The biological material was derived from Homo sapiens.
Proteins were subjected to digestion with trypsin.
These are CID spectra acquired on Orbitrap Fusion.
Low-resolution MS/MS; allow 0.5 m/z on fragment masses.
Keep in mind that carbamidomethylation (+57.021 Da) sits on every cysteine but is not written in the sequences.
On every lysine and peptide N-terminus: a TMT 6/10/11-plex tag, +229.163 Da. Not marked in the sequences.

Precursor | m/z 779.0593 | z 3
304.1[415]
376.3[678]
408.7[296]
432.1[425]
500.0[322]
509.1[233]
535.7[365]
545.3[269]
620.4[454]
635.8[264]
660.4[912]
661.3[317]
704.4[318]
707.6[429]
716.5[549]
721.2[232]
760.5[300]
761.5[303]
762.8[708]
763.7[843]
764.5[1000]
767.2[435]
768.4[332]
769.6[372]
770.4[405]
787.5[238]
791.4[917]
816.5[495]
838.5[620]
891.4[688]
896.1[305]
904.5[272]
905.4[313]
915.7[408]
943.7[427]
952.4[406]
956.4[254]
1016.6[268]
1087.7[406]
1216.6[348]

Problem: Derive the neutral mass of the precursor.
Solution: Neutral mass = 3 × (m/z − 1.00728) = 2334.156 Da.

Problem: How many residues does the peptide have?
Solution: 18 residues in total.

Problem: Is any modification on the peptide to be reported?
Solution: No reportable modification.

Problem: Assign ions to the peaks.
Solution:
y2 304.1
y3 432.1
y4 545.3
y5 660.4
y6 791.4
y7 904.5
b5 787.5
b6 915.7
b7^2 509.1
b8 1087.7
b9 1216.6
b11^2 716.5
b13^2 838.5
b14^2 896.1
b15^2 952.4
b11-H2O^2 707.6
b15-H2O^2 943.7
b7 or b16^2 1016.6
y5 13C 661.3

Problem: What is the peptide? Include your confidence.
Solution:
1. DLESLQTAEQSLMDLQER [99%]

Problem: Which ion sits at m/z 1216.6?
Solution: The peak at m/z 1216.6 is assigned to b9, which represents the first 9 residues (DLESLQTAE), charge 1+.